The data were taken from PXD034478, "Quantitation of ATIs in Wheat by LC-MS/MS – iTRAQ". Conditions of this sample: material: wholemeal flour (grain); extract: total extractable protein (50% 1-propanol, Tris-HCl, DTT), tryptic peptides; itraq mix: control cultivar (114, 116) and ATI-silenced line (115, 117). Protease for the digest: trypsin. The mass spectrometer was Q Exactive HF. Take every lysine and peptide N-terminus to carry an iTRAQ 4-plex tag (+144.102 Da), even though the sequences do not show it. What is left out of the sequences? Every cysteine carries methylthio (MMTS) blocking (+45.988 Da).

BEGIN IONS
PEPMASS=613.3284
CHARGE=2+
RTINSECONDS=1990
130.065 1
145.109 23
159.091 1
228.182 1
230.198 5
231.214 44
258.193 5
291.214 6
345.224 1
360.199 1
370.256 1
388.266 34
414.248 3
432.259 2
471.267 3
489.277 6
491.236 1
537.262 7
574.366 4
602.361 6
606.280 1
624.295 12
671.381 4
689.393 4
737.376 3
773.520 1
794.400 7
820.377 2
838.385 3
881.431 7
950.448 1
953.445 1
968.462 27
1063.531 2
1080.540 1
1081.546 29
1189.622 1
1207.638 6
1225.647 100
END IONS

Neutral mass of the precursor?
The neutral mass is 1224.642 Da, from (m/z − 1.00728) × 2.

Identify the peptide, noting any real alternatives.
  ISSGLSCPK (very strong)

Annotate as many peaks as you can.
p 1225.647; y2 388.266; y8 968.462; intact tag 145.109; y4 624.295; y3 537.262; y6 794.400; y7 881.431; b5 602.361; b4 489.277; y1 291.214; a1 230.198; b1 258.193; b6-H2O 671.381; a5 574.366; b6 689.393; y5 737.376; b7 838.385; b4-H2O 471.267; b3-H2O 414.248; b7-H2O 820.377; b3 432.259; y8-H2O 950.448; b2 345.224; y4-H2O 606.280; y2-H2O 370.256

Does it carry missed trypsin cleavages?
No missed sites.

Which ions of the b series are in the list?
b1, b2, b3, b4, b5, b6 and b7.

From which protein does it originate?
Alpha-1-purothionin (THI1.1, P01544, Triticum aestivum), residues 49 to 57 (shared; other genes: 2).